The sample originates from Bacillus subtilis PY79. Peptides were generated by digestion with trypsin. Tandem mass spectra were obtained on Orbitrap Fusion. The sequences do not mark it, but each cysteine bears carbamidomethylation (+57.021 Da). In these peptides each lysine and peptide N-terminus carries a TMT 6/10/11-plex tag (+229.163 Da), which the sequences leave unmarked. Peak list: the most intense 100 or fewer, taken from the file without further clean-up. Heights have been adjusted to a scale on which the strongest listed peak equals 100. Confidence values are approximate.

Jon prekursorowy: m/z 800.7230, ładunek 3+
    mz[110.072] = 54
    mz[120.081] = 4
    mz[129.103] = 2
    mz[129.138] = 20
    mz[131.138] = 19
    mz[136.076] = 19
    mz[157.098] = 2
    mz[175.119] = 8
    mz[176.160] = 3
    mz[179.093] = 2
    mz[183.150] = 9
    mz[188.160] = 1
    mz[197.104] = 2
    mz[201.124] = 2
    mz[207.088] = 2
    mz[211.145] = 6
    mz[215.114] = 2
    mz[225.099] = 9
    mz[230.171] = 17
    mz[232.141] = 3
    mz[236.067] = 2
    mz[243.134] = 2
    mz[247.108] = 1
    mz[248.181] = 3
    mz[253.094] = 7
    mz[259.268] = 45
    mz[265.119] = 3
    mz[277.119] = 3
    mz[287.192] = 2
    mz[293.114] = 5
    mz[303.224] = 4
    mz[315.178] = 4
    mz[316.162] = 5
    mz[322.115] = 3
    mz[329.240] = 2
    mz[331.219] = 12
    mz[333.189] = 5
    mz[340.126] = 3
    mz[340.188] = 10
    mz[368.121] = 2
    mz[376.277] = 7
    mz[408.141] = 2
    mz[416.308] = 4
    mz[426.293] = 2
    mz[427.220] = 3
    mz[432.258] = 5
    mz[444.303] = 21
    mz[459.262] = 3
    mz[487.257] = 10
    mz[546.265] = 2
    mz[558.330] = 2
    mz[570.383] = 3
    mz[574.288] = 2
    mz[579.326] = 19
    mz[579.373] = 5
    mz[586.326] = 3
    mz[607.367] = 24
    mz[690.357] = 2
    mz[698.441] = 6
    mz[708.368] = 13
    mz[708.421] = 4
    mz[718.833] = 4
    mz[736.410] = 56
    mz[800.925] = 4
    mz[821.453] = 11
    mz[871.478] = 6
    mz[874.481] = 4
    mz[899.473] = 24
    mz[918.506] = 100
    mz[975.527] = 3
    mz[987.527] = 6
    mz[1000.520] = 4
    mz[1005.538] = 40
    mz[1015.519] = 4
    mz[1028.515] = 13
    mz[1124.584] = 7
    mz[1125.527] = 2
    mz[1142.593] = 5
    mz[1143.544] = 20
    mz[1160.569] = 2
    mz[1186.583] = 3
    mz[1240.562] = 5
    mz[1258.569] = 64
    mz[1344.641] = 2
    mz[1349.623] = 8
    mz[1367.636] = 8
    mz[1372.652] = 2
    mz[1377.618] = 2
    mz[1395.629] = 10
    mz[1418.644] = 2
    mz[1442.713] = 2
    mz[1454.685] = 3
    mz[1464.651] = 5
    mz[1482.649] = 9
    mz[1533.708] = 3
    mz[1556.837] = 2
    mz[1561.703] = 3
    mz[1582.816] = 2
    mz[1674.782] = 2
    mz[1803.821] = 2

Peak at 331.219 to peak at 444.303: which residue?
Gap 113.084: leucine or isoleucine (L/I), residue mass 113.084.

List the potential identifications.
1. TLYEYEDDHSPIEFVTGR - confident, 99%

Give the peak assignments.
918.506 (y8), 1258.569 (b8), 736.410 (b4), 110.072 (Imm-H), 1005.538 (y9), 607.367 (b3), 899.473 (b5), 444.303 (b2), 1143.544 (b7), 129.138 (tag reporter), 131.138 (tag reporter), 579.326 (y5), 136.076 (Imm-Y), 230.171 (cleaved tag), 708.368 (y6), 1028.515 (b6), 331.219 (b1), 821.453 (y7), 1395.629 (b9), 340.188 (internal PIE), 487.257 (internal PIEF), 225.099 (internal HS), 183.150 (internal PI-CO), 1482.649 (b10), 175.119 (y1), 1367.636 (a9), 253.094 (internal DH), 1124.584 (y10-H2O), 871.478 (a5), 211.145 (internal PI), 987.527 (y9-H2O), 1464.651 (b10-H2O), 1142.593 (y10), 333.189 (y3), 316.162 (y3-NH3), 579.373 (a3), 1240.562 (b8-H2O), 432.258 (y4), 293.114 (internal YE), 1000.520 (a6), 315.178 (y3-H2O), 416.308 (a2), 120.081 (Imm-F), 303.224 (a1), 340.126 (internal DHS), 1561.703 (b11-H2O), 232.141 (y2), 427.220 (internal SPIE), 586.326 (internal PIEFV), 265.119 (internal YE-CO), 322.115 (internal DHS-H2O), 277.119 (internal EF), 215.114 (y2-NH3), 1377.618 (b9-H2O), 243.134 (internal IE), 1803.821 (b13-H2O), 368.121 (internal DDH), 201.124 (internal VT), 426.293 (b2-H2O), 197.104 (internal HS-CO), 408.141 (internal YED), 1125.527 (b7-H2O), 690.357 (y6-H2O), 207.088 (internal HS-H2O), 1372.652 (y12), 1674.782 (b12-H2O)

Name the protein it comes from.
GTP pyrophosphokinase YjbM (yjbM, O31611), residues 29 to 46.

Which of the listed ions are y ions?
y1, y2, y3, y4, y5, y6, y7, y8, y9, y10 and y12.

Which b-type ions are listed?
b1, b2, b3, b4, b5, b6, b7, b8, b9 and b10.

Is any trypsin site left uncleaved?
None.